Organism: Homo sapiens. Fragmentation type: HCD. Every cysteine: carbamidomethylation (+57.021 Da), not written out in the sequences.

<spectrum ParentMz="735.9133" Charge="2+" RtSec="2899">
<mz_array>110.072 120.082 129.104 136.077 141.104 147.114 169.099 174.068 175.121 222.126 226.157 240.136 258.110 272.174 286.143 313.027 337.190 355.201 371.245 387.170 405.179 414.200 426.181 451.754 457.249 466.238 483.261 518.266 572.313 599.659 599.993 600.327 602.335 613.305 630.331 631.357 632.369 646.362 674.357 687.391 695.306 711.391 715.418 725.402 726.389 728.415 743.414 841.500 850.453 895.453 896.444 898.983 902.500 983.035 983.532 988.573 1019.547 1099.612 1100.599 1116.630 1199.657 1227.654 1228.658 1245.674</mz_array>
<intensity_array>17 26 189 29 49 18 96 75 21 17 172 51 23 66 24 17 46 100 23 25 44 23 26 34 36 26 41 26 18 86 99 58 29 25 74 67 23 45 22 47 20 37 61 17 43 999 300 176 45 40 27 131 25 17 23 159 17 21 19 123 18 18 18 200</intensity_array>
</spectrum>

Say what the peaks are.
175.121,y1
272.174,y2
371.245,y3
631.357,y5
728.415,y6
841.500,y7
988.573,y8
1116.630,y9
1245.674,y10
687.391,y11++
226.157,b2
355.201,b3
483.261,b4
630.331,b5
743.414,b6
1199.657,b10
600.327,b10++
711.391,y6-NH3
1099.612,y9-NH3
1227.654,y10-H2O
1228.658,y10-NH3
337.190,b3-H2O
466.238,b4-NH3
613.305,b5-NH3
725.402,b6-H2O
726.389,b6-NH3
602.335,a5
715.418,a6
258.110,internal EQ
387.170,internal EQF-H2O
405.179,internal EQF
457.249,internal PPYV
518.266,internal EQFI
120.082,imm F
136.077,imm Y

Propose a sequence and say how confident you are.
PKEQFIPPYVPR [0.99]

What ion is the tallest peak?
m/z 728.415, ion y6, the last 6 residues (PPYVPR), charge 1+.

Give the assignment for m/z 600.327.
The signal at m/z 600.327 is annotated b10++: the first 10 residues (PKEQFIPPYV), charge 2+.